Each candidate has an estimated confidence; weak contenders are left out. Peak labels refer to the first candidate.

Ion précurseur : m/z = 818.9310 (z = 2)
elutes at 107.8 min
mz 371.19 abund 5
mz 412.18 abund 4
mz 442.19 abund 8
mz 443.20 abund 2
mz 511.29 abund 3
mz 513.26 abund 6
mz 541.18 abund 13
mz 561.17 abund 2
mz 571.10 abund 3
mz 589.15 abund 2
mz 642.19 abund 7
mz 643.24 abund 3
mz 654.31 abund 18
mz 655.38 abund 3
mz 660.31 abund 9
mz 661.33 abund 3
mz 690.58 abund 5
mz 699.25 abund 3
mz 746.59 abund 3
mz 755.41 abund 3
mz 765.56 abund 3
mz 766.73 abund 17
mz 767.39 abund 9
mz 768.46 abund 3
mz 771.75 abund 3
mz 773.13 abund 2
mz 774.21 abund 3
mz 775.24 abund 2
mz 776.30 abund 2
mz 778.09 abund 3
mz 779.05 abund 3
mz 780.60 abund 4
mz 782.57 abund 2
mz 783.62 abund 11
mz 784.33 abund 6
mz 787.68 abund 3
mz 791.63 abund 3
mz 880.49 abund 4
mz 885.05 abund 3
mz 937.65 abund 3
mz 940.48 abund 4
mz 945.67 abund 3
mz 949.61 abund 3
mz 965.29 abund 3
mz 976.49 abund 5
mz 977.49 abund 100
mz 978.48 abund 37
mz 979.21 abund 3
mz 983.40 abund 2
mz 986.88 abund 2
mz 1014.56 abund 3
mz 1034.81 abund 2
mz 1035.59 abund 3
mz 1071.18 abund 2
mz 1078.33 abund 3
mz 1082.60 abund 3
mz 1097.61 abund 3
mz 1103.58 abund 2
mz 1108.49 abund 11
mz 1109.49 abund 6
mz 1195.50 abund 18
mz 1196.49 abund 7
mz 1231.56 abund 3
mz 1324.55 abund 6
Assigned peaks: {"y3+": 412.18, "y4+": 541.18, "y5+": 654.31, "y6+": 767.39, "y7+": 880.49, "y8+": 977.49, "y9+": 1108.49, "y10+": 1195.50, "y11+": 1324.55, "b5+": 442.19, "b7+": 660.31, "b10+": 983.40, "b6-H2O+": 511.29, "b7-H2O+": 642.19, "b5+ isotope": 443.20, "b7-H2O+ isotope": 643.24, "y5+ isotope": 655.38, "b7+ isotope": 661.33, "y6+ isotope": 768.46, "y8+ isotope": 978.48, "y9+ isotope": 1109.49, "y10+ isotope": 1196.49}
What it could be:
  VAAAESMPLLLEC(cam)AR(+6) 99%
Modified residues: carbamidomethylation on C13 and a heavy SILAC label on R15 | Matched intensity: 65% | Protein's organism: Homo sapiens | Order not fixed by the main ion series: V1-A4, C13-R15

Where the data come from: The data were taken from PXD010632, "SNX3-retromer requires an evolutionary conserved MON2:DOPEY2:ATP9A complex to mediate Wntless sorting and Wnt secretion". Biological source: Homo sapiens. Conditions of this sample: strain: RPE-1; material: cell lysate; extract: GFP nanotrap immunoprecipitation; silac channels: GFP (light), GFP-SNX3 (medium), GFP-SNX12 (heavy). Proteins were subjected to digestion with trypsin. Run on LTQ Orbitrap Velos, fragmented with CID. The fragment scans are low resolution (about ±0.5 m/z).